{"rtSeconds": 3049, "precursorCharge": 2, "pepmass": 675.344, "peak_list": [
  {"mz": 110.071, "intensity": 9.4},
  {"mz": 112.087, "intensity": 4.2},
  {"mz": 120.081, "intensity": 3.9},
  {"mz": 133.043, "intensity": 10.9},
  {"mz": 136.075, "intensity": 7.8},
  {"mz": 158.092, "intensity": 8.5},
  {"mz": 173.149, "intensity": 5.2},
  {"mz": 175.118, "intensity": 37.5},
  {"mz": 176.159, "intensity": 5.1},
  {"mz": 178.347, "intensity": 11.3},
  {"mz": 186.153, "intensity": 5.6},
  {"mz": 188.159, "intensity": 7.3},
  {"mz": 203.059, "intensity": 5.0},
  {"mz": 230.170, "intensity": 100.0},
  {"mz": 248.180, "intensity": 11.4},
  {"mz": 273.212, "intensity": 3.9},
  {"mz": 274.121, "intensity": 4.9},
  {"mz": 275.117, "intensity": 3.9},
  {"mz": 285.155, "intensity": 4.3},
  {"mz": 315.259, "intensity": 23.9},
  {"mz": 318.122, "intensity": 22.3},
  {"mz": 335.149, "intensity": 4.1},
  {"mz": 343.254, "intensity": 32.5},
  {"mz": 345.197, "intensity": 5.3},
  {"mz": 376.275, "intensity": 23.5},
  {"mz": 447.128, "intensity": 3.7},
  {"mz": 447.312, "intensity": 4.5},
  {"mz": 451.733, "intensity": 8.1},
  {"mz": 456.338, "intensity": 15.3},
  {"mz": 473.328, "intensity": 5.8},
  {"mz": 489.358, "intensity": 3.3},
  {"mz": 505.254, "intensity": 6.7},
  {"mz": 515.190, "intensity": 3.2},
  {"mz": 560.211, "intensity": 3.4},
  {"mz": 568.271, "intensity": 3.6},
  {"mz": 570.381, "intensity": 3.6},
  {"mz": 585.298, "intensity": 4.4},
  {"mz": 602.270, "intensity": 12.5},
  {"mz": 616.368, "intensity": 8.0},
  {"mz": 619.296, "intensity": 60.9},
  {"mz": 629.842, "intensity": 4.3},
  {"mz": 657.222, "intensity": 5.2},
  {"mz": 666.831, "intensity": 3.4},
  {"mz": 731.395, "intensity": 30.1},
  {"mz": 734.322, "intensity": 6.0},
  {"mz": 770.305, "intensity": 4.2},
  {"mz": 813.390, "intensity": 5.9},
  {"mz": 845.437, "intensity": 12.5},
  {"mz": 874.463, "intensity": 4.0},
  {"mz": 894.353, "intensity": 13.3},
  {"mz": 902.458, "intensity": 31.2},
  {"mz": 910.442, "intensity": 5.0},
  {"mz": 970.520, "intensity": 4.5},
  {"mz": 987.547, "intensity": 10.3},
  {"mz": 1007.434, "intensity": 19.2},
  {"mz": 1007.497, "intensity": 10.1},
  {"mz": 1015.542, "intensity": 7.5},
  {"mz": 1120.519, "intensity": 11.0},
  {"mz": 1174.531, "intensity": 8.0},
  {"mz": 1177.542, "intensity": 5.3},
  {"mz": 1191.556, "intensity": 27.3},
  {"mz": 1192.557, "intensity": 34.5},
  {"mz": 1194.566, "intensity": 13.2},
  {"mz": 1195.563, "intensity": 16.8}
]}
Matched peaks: y1 at 175.118, y2 at 335.149, y4 at 505.254, y5 at 619.296, y6 at 734.322, y7 at 894.353, y8 at 1007.434, b1 at 343.254, b2 at 456.338, b3 at 616.368, b4 at 731.395, b5 at 845.437, b6 at 902.458, b7 at 1015.542, y1-NH3 at 158.092, y2-NH3 at 318.122, y5-NH3 at 602.270, a1 at 315.259, a6 at 874.463, a7 at 987.547, p-NH3²⁺ at 666.831, int LC[Carbamidomethyl] at 274.121, int NGL at 285.155, int C[Carbamidomethyl]DNG at 447.128, immonium R-NH3 at 112.087, immonium C(cam) at 133.043, tag ion at 230.170
Best match: [TMT6plex]-LLC[Carbamidomethyl]DNGLC[Carbamidomethyl]R
How sure: 99%
Other possibilities: n/a
Calculated mass: 1348.6794 Da; Explained intensity: 62%; Bonds covered: 8 of 8; Order not fixed by the main ion series: none

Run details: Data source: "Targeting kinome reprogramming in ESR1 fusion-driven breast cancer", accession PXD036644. The study's record names Homo sapiens and Mus musculus. The sample: material: patient-derived xenograft tumor; clinical group: ER-positive breast cancer; fraction: 04. The protease here was trypsin. Acquisition details: instrument LTQ Orbitrap, fragmentation HCD.